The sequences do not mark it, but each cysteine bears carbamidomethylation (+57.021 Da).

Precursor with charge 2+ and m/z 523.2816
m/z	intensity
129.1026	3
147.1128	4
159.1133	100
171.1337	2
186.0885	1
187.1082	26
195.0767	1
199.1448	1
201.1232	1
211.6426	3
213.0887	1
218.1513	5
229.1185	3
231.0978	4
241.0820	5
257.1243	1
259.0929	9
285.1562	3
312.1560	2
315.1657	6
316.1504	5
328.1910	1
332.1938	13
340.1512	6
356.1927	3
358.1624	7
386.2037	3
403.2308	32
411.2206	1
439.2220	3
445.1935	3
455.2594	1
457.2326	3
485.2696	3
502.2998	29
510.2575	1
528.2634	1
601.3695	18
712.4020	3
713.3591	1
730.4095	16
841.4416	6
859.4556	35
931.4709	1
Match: SVEEVVANAK (99%)
Calculated monoisotopic mass: 1044.5451 Da
Precursor mass error: +3.4 ppm
Share of listed intensity explained: 94%
Backbone bonds with an ion: 8 of 9
Taxon: Brucella abortus
Observed mass: 1044.549 Da
Stretches of unproven order: S1-V2
Fragment matches:
m/z 129.1026: y1-H2O
m/z 147.1128: y1
m/z 159.1133: a2
m/z 186.0885: AN internal
m/z 187.1082: b2
m/z 199.1448: VV internal
m/z 201.1232: y2-NH3
m/z 218.1513: y2
m/z 229.1185: VE internal
m/z 231.0978: EE-CO internal
m/z 241.0820: EE-H2O internal
m/z 257.1243: ANA internal
m/z 259.0929: EE internal
m/z 285.1562: VAN internal
m/z 315.1657: y3-NH3
m/z 316.1504: b3
m/z 332.1938: y3
m/z 340.1512: VEE-H2O internal
m/z 356.1927: VANA internal
m/z 358.1624: VEE internal
m/z 386.2037: y4-NH3
m/z 403.2308: y4
m/z 445.1935: b4
m/z 457.2326: VEEV internal
m/z 485.2696: y5-NH3
m/z 502.2998: y5
m/z 601.3695: y6
m/z 712.4020: y7-H2O
m/z 730.4095: y7
m/z 841.4416: y8-H2O
m/z 859.4556: y8

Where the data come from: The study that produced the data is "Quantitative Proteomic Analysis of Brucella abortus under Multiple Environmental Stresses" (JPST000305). Sampled organism(s): Brucella abortus. Sample conditions: strain: 104-M; material: cells. Proteins were proteolysed with trypsin. Analysis was carried out on Q Exactive.